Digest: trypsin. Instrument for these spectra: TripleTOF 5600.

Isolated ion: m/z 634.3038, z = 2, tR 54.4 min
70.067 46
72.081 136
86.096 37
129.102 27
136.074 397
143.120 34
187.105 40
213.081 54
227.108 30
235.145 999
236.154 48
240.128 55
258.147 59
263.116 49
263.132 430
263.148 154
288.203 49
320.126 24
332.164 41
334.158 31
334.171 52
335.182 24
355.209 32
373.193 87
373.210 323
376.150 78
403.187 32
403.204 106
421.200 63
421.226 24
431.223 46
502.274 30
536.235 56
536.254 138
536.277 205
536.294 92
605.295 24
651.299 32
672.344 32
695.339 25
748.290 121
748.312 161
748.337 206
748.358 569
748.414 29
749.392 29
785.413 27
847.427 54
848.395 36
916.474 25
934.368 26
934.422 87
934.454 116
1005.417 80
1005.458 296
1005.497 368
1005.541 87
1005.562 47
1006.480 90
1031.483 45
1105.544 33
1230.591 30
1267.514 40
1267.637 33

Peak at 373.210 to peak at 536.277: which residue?
The gap amounts to 163.067; the matching residue is tyrosine (Y) at residue mass 163.063.

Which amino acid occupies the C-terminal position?
K, that is, lysine.

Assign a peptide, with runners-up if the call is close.
YVASVPDYPEK
Match confidence: 99%

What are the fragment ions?
y3: 373.21
y4: 536.28
y5: 651.30
y6: 748.36
y7: 847.43
y8: 934.45
y9: 1005.50
b2: 263.13
b3: 334.17
b4: 421.20
y1-H2O: 129.10
y2-H2O: 258.15
y3-H2O: 355.21
y8-H2O: 916.47
b4-H2O: 403.20
b5-H2O: 502.27
a2: 235.15
precursor: 1267.64
internal SV: 187.11
internal PE: 227.11
internal PDY: 376.15
Imm-P: 70.07
Imm-V: 72.08
Imm-Y: 136.07